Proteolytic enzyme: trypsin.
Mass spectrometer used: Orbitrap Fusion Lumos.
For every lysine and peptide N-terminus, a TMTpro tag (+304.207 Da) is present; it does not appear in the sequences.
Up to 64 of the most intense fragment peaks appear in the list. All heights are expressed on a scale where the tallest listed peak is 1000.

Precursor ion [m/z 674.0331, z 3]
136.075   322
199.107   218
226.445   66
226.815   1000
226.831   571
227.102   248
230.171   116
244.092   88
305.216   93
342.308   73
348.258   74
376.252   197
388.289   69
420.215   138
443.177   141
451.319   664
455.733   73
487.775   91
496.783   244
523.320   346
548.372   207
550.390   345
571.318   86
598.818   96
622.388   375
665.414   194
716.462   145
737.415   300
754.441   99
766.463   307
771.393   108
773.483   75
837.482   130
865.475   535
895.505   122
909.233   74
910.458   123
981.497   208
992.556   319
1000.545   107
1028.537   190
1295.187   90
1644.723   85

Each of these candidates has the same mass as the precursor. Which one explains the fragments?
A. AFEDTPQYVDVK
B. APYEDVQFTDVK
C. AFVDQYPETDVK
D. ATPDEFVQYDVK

Best fit: C

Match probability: 0.99
Fragment ions: 451.32 = y1; 865.48 = b5; 622.39 = b3; 523.32 = b2; 550.39 = y2; 136.08 = Y immonium; 992.56 = y6; 766.46 = y4; 737.42 = b4; 227.10 = int PE; 496.78 = y6^2; 199.11 = int PE-28; 376.25 = b1; 665.41 = y3; 1028.54 = b6; 443.18 = int PETD; 837.48 = a5; 895.51 = y5; 1000.55 = a6; 305.22 = whole tag; 487.78 = y6-18^2; 244.09 = int DQ; 348.26 = a1